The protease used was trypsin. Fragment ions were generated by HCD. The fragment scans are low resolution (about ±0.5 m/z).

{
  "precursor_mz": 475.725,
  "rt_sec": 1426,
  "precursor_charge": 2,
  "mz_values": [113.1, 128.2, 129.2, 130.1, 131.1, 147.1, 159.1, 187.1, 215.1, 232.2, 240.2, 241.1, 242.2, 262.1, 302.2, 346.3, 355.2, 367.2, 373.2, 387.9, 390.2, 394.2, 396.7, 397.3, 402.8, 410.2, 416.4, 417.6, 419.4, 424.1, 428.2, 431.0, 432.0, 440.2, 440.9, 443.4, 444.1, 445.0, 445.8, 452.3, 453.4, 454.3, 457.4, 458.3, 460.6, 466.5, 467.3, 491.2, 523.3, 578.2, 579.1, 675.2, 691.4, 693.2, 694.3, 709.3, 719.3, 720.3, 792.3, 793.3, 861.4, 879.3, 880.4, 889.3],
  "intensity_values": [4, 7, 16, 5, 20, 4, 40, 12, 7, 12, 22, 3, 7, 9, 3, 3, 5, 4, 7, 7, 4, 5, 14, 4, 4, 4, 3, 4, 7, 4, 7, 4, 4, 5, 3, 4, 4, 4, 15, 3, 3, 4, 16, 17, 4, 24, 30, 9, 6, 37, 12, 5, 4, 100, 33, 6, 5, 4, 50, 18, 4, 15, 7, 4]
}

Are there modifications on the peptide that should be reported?
The answer is no.

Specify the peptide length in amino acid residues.
Peptide length = 9 residues.

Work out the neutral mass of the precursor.
From (m/z − 1.00728) × 2 we get 949.435 Da.

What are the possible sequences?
{"ASVDSTQDK": "secure"}

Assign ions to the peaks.
- 147.1: y1 +K
- 262.1: y2 +D
- 390.2: y3 +Q
- 491.2: y4 +T
- 578.2: y5 +S
- 693.2: y6 +D
- 792.3: y7 +V
- 396.7: y7++
- 879.3: y8 +S
- 440.2: y8++
- 159.1: b2 +AS
- 675.2: y6-H2O
- 861.4: y8-H2O
- 240.2: b3-H2O
- 355.2: b4-H2O
- 131.1: a2
- 466.5: prec-H2O++
- 579.1: y5 13C
- 694.3: y6 13C
- 793.3: y7 13C
- 880.4: y8 13C

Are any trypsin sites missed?
No.

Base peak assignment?
The peak at m/z 693.2 is the ion y6, which here means the last 6 residues (DSTQDK), charge 1+.

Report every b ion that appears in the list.
b2.